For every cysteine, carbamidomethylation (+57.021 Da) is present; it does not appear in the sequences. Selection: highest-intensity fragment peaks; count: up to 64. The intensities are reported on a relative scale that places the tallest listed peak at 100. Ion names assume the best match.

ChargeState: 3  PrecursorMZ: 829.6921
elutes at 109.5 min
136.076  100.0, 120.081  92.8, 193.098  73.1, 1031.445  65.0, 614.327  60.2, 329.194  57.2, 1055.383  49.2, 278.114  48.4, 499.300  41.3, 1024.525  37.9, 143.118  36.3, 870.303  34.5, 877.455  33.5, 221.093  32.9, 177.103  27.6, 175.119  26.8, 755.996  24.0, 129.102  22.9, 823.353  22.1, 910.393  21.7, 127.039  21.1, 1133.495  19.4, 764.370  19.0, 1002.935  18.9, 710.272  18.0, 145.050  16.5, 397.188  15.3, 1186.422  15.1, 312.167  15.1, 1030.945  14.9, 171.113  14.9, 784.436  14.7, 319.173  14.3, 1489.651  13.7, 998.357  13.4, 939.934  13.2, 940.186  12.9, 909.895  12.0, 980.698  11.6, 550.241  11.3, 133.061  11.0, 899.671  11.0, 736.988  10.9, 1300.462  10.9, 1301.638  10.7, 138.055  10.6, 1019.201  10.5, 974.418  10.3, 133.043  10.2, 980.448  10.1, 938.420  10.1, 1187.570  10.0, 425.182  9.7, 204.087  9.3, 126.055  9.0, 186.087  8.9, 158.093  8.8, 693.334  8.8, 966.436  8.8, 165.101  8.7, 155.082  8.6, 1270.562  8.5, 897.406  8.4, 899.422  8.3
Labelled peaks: y1 +R at 175.119; y3 +GS at 319.173; y5 +CA at 550.241; y6 +C at 710.272; y7 +C at 870.303; y8 +Q at 998.357; y9 +G at 1055.383; y10 +M at 1186.422; y11 +N at 1300.462; b2 +AV at 171.113; b7 at 693.334; b8 +A at 764.370; b9 +L at 877.455; b10 +F at 1024.525; b12 +YN at 1301.638; y1-NH3 at 158.093; a2 at 143.118; internal-FYN at 425.182; Imm-F at 120.081; Imm-C(cam) at 133.043; Imm-Y at 136.076
Peptide candidates:
- AVEAAHNALFYNMGQCCCAGSR	0.99
Chemical formula: C101H155N33O33S4 | Calculated monoisotopic mass: 2486.0348 Da | Share of listed intensity explained: 40% | Backbone bonds with an ion: 14 of 21 | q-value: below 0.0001 | Protein match: Mitochondrial aldehyde dehydrogenase (733015, Q1HPM7) | Protein positions: 299-320

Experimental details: This sample is of Bombyx mori origin. Digestion of the proteins employed trypsin. Acquisition: HCD on Q Exactive HF.